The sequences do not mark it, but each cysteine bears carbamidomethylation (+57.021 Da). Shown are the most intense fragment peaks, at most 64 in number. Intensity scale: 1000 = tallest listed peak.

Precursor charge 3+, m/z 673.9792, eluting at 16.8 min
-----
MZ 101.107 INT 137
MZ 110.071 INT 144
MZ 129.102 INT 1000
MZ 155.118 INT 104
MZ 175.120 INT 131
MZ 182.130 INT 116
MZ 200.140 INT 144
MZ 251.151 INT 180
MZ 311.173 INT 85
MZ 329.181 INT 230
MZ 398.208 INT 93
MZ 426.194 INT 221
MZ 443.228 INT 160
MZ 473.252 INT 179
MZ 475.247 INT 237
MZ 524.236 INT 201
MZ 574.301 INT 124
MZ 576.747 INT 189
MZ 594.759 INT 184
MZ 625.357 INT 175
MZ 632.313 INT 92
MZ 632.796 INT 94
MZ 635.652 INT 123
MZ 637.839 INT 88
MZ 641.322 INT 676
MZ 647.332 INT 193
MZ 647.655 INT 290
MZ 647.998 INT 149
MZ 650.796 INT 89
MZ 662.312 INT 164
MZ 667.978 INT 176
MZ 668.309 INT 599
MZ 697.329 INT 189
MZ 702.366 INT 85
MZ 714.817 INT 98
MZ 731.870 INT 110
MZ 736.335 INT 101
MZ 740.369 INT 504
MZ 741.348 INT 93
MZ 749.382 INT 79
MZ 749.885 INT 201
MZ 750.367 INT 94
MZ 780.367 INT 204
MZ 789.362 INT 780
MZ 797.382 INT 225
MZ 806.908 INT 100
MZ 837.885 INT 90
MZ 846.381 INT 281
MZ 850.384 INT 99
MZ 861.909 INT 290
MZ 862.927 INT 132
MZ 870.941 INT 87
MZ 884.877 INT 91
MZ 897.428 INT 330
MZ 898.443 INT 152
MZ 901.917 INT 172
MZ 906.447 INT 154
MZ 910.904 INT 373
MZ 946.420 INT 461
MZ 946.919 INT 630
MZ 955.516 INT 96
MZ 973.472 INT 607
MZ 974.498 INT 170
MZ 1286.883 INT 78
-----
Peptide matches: {"KAENPSPRS[Phospho]PSSQTPNSR": "95%"}
Modifications: phosphorylation on S9 | Chemical formula: C78H131N28O33P | Mass error: -0.7 ppm | Explained intensity: 56% | Cleavages seen: 8 of 17 | Protein match: Denticleless protein homolog (DTL, Q9NZJ0) | Species: Homo sapiens | Residues whose order the peaks leave open: P5-S9, P10-Q13, P15-S17
Fragment annotation:
175.120 y1
473.252 y4
574.301 y5
973.472 y9
789.362 y14 2+
846.381 y15 2+
910.904 y16 2+
946.420 y17 2+
200.140 b2
329.181 b3
443.228 b4
524.236 b9 2+
740.369 y14-H3PO4 2+
861.909 y16-H3PO4 2+
897.428 y17-H3PO4 2+
182.130 b2-H2O
311.173 b3-H2O
426.194 b4-NH3
475.247 b9-H3PO4 2+
650.796 b12-H2O 2+
714.817 b13-H2O 2+
101.107 a1
641.322 prec-H3PO4 3+
667.978 prec-H2O 3+
668.309 prec-NH3 3+
946.919 y17 2+ M+1

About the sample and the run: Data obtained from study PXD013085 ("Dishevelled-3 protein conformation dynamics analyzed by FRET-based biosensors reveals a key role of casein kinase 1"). The sample is from Homo sapiens. Conditions of this sample: strain: HEK293; material: immunoprecipitated FLAG-DVL3 gel band from cells; genotype: FLAG-DVL3 overexpression; extract: TiO2 phosphopeptide enrichment; method: nanoLC-MS/MS DDA HCD, 65 min gradient. Enzymatic digestion was performed using trypsin. Which fragmentation method? HCD.